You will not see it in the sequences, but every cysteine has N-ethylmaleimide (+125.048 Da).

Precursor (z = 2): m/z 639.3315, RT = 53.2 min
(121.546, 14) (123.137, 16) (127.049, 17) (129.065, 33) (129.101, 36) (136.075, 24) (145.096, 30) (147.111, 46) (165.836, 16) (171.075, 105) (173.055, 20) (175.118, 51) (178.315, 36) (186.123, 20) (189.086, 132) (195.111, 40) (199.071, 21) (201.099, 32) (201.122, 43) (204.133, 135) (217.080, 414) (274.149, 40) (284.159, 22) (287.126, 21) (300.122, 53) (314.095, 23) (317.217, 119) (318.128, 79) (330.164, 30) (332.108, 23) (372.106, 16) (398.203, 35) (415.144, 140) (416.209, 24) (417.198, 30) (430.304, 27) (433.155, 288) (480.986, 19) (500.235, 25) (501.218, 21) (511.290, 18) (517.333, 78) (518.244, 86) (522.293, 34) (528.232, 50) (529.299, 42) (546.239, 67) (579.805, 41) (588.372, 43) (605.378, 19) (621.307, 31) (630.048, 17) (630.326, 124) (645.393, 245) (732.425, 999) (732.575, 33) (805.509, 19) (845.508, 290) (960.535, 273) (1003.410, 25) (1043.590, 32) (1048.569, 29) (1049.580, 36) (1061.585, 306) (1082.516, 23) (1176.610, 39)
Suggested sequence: TDTDISGASLLGK (prob. 99%)
Calculated monoisotopic mass: 1276.6511 Da; Error: -2.0 ppm; Share of listed intensity explained: 82%; Bond coverage: 12 of 12; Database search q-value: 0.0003; Species: Rhodotorula toruloides; Observed mass: 1276.648 Da
Peak labels:
- y8+, 732.425
- b2+, 217.080
- y11+, 1061.585
- y9+, 845.508
- b4+, 433.155
- y10+, 960.535
- y7+, 645.393
- b4-H2O+, 415.144
- y2+, 204.133
- a2+, 189.086
- p-H2O++, 630.326
- y3+, 317.217
- a5+, 518.244
- b3+, 318.128
- y5+, 517.333
- b5+, 546.239
- b3-H2O+, 300.122
- b5-H2O+, 528.232
- y1+, 147.111
- y6+, 588.372
- IS internal, 201.122
- y12-H2O++, 579.805
- y12+, 1176.610
- y1-H2O+, 129.101
- y11-H2O++, 522.293
- GA internal, 129.065
- TDIS internal, 417.198
- TDI internal, 330.164
- y4+, 430.304
- DTD-H2O internal, 314.095
- DTD internal, 332.108
- b2-H2O+, 199.071
- y2-H2O+, 186.123

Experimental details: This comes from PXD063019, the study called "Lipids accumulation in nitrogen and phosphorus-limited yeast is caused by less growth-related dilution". Species in the dataset: Yarrowia lipolytica and Rhodotorula toruloides. Sample details: strain: IFO0880; material: cells; method: label-free data-dependent acquisition, Orbitrap Fusion Lumos. The enzyme used for digestion was trypsin. Fragmentation | HCD.